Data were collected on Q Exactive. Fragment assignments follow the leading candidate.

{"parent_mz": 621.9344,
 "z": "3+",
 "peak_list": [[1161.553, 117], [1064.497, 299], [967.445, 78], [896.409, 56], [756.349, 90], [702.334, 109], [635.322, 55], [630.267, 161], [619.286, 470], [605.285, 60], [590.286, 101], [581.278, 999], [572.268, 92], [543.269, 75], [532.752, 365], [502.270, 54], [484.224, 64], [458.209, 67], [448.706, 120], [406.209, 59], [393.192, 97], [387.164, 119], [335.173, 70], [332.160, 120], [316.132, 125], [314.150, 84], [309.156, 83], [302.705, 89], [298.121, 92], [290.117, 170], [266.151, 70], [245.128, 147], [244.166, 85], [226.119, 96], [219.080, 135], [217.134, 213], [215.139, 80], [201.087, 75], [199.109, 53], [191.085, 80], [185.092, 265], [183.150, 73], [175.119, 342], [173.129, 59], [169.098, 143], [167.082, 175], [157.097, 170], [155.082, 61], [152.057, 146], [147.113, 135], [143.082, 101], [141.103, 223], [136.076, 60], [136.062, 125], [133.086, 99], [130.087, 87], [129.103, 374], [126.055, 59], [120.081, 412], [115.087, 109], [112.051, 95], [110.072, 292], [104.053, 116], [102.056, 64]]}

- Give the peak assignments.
  102.056 Imm-E; 104.053 Imm-M; 110.072 Imm-H; 115.087 internal AA-CO; 120.081 Imm-F; 141.103 internal AP-CO; 143.082 internal AA; 157.097 internal PS-CO; 167.082 internal PS-H2O; 169.098 internal AP; 175.119 y1; 185.092 internal PS; 191.085 internal SM-CO; 217.134 a2; 219.080 internal SM; 245.128 b2; 266.151 internal APP; 290.117 internal SMA; 298.121 internal PSM-H2O; 314.150 b3-H2O; 316.132 internal PSM; 332.160 b3; 387.164 internal PSMA; 393.192 y3; 448.706 y8-H3PO4²⁺; 458.209 internal PSMAA; 484.224 y9-H3PO4²⁺; 532.752 y10-H3PO4²⁺; 581.278 y11-H3PO4²⁺; 605.285 b6; 619.286 y5; 630.267 y11²⁺; 702.334 b7; 756.349 y6; 896.409 y8-H3PO4; 967.445 y9-H3PO4; 1064.497 y10-H3PO4; 1161.553 y11-H3PO4

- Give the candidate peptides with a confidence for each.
  - FPSMAAPPAS(ph)AHPEMSR [near certain, 99%]

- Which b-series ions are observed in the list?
  b2, b3, b6 and b7.

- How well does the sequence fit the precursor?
  Since the calculated m/z is 621.9354, the error works out to -1.7 ppm.

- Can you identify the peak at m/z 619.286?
  The peak at m/z 619.286 belongs to y5, i.e. the last 5 residues (PEMSR), charge 1+.